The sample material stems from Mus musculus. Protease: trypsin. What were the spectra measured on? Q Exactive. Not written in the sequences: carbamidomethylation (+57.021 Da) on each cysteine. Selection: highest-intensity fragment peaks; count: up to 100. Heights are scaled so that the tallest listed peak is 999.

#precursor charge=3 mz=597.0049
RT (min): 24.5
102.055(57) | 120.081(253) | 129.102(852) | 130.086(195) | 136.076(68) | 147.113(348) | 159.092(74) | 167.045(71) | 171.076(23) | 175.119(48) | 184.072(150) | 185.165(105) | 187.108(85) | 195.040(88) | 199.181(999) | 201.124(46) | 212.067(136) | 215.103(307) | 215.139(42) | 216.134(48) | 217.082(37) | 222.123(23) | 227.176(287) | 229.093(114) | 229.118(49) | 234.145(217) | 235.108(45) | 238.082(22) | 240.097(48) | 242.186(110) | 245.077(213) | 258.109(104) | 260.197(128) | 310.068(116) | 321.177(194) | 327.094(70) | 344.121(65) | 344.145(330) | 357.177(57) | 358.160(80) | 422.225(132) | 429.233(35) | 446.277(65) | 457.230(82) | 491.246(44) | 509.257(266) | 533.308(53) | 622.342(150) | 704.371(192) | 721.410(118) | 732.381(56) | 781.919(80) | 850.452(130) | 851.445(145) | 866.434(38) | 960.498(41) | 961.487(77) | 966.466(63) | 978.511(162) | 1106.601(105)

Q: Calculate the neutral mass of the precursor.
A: With 1.00728 as the proton mass, (m/z − 1.00728) × 3 = 1787.993 Da.

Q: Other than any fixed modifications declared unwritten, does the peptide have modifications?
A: None.

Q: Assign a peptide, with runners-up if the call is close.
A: IIVDELKQEVISTSSK
Reliability: very strong, 99%

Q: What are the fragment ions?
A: 102.06 is immonium E, 129.10 is y1-H2O, 130.09 is y1-NH3, 147.11 is y1, 187.11 is int VD-CO, 199.18 is a2, 201.12 is int IS, 215.10 is int VD, 216.13 is y2-H2O, 217.08 is int DE-CO, 227.18 is b2, 229.12 is int EV, 234.15 is y2, 240.10 is int QE-H2O, 242.19 is int LK, 245.08 is int DE, 258.11 is int QE, 321.18 is y3, 344.15 is int VDE, 357.18 is int QEV, 358.16 is int DEL, 422.23 is y4, 429.23 is int EVIS, 457.23 is int IVDE, 491.25 is y5-H2O, 509.26 is y5, 622.34 is y6, 721.41 is y7, 732.38 is y13²⁺, 781.92 is y14²⁺, 850.45 is y8, 960.50 is y9-H2O, 961.49 is y9-NH3, 978.51 is y9, 1106.60 is y10
Another precursor seems to contribute: NNDFGNSWLK, charge 2, m/z 597.78; its peaks: 229.09 is b2, 260.20 is y2, 344.12 is b3, 446.28 is y3, 533.31 is y4, 704.37 is y6, 851.45 is y7, 966.47 is y8